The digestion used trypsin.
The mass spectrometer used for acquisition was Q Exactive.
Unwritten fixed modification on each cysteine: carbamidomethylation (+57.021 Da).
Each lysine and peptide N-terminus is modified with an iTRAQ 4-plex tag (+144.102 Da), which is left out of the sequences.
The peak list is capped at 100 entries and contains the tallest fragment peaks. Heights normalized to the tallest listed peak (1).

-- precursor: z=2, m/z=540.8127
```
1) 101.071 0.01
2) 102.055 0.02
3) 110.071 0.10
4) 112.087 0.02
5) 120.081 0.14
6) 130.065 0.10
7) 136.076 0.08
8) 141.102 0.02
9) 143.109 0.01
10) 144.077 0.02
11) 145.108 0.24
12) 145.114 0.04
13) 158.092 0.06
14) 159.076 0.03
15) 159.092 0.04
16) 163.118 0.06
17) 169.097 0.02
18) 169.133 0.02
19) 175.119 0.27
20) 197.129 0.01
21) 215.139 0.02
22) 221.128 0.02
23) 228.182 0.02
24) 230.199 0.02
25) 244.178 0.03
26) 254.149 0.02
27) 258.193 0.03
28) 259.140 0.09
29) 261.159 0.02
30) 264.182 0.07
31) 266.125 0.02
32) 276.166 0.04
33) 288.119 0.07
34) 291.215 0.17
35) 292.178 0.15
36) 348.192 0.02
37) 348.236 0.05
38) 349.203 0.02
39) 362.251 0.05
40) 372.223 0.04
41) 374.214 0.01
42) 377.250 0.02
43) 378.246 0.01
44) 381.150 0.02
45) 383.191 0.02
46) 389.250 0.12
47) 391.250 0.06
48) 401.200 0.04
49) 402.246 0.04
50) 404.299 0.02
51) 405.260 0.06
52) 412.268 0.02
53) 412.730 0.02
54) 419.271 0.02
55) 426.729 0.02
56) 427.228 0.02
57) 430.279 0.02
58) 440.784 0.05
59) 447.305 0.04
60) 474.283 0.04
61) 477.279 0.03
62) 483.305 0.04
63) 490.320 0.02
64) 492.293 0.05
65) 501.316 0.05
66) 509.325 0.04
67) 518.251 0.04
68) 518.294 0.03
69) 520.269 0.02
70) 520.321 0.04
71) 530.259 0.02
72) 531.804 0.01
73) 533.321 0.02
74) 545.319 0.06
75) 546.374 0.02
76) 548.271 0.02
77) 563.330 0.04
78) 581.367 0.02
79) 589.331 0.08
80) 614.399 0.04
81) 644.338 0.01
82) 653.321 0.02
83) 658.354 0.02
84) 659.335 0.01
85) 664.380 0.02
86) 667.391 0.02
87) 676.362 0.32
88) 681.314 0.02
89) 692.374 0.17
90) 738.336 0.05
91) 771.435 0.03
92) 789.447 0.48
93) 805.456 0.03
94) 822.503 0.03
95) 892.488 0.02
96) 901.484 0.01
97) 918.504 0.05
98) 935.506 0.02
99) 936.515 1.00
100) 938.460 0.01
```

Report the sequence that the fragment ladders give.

The precursor ion (m/z 540.8127, charge 2+) has a neutral mass of 1079.611 Da.

y-ion ladder, read starting at the C-terminus, from H2O plus a proton (19.018):
y1 175.119: +156.101 = R
y2 276.166: +101.047 = T
y3 389.250: +113.084 = L/I
y4 518.294: +129.044 = E
y5 589.331: +71.037 = A
y6 676.362: +87.031 = S
y7 789.447: +113.085 = L/I
MH+ exceeds the last y ion by 291.17, corresponding to F with the terminal +144.10

b ions read from the N-terminal end; the starting point is a proton (1.007):
b1 292.178: +291.171 = F with the terminal +144.10
b2 405.260: +113.082 = L/I
b3 492.293: +87.033 = S
b4 563.330: +71.037 = A
b5 692.374: +129.044 = E
b6 805.456: +113.082 = L/I
Interval from the last b ion to the full peptide (MH+ less H2O): 257.15 = a gap consistent with R + T

matched_peptide = FLSAELTR; calculated_mass = 1079.610 Da. These steps cannot tell L from I.

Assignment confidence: 99%
Identified fragments: [(102.055, "imm(E)"), (112.087, "imm(R-NH3)"), (120.081, "imm(F)"), (145.108, "intact tag"), (158.092, "y1-NH3+"), (159.076, "internal SA"), (175.119, "y1+"), (197.129, "internal LT-H2O"), (215.139, "internal LT"), (259.140, "y2-NH3+"), (264.182, "a1+"), (276.166, "y2+"), (288.119, "internal SAE"), (292.178, "b1+"), (372.223, "y3-NH3+"), (389.250, "y3+"), (401.200, "internal LSAE"), (405.260, "b2+"), (474.283, "b3-H2O+"), (492.293, "b3+"), (518.294, "y4+"), (531.804, "p-H2O++"), (545.319, "b4-H2O+"), (563.330, "b4+"), (589.331, "y5+"), (658.354, "y6-H2O+"), (659.335, "y6-NH3+"), (664.380, "a5+"), (676.362, "y6+"), (692.374, "b5+"), (771.435, "y7-H2O+"), (789.447, "y7+"), (805.456, "b6+")]